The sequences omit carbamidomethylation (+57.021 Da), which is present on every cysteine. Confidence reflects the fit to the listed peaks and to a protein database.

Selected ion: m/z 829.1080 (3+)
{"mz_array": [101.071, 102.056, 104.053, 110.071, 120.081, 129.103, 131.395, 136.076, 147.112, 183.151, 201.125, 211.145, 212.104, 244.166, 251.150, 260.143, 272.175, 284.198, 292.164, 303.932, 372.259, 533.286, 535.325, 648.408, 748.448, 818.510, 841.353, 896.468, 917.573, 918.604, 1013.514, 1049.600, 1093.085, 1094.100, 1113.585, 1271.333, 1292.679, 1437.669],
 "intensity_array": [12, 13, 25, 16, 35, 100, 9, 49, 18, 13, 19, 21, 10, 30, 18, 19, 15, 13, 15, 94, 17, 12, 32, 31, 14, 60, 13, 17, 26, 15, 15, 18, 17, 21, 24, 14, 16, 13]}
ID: MKGYTLLSEGIDEMVGIIYKPK (confidence 99%)
Calculated mass: 2484.3008 Da
Share of listed intensity explained: 58%
Backbone bonds with an ion: 11 of 21
Taxon: Mus musculus
Observed mass: 2484.302 Da
Annotated peaks:
102.056  imm(E)
104.053  imm(M)
129.103  y1-H2O+
136.076  imm(Y)
147.112  y1+
201.125  internal LS
244.166  y2+
260.143  b2+
284.198  internal GII
292.164  internal YK
372.259  y3+
535.325  y4+
648.408  y5+
818.510  y7+
896.468  y16++
917.573  y8+
1113.585  y20++
1292.679  y11+
1437.669  b13+

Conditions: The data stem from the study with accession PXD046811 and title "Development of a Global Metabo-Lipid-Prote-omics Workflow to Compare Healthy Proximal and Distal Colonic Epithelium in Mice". Biological source: Mus musculus. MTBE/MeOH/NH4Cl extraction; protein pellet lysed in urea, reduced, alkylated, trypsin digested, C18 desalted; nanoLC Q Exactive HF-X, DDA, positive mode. Conditions of this sample: genotype: wild type; health: healthy. The peptides come from proteins digested with trypsin. Fragmentation by HCD; spectra measured on Q Exactive HF-X.